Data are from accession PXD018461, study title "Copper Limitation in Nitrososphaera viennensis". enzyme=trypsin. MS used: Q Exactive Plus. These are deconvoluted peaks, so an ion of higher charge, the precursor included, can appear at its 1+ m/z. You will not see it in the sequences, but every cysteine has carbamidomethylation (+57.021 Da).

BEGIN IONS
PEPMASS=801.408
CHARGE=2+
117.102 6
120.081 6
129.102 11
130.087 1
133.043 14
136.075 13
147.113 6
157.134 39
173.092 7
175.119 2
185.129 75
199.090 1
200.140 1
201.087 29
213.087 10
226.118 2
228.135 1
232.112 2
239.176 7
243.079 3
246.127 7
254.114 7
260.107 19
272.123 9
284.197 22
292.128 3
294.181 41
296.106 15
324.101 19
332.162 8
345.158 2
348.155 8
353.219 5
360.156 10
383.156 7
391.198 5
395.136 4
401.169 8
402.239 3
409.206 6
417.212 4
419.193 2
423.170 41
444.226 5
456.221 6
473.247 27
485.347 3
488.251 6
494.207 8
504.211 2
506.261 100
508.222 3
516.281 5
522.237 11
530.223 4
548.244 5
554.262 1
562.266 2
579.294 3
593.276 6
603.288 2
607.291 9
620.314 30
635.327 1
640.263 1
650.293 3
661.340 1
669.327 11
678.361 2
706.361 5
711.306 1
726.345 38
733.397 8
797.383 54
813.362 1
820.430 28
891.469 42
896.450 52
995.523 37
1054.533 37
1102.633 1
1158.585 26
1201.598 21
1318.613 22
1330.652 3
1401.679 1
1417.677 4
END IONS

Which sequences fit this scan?
ALVCYVVAGYPDFK
Match probability: 99%
Lower-ranked matches: none close

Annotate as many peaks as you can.
immonium F (120.081), y1-H2O (129.102), y1-NH3 (130.087), immonium C(cam) (133.043), immonium Y (136.075), y1 (147.113), a2 (157.134), b2 (185.129), internal-PD (213.087), internal-VAG (228.135), internal-VC-CO (232.112), internal-VC (260.107), b3 (284.197), internal-AGY (292.128), y2 (294.181), internal-CY-CO (296.106), internal-CY (324.101), internal-PDF (360.156), y3-H2O (391.198), y3 (409.206), internal-VCY (423.170), b4 (444.226), y4-H2O (488.251), y4 (506.261), internal-VCYV (522.237), a5 (579.294), b5 (607.291), y5 (669.327), a6 (678.361), b6 (706.361), y6 (726.345), y7 (797.383), y8 (896.450), y9 (995.523), y10 (1158.585), y11 (1318.613), y12 (1417.677)

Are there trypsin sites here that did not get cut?
Missed cleavages: none.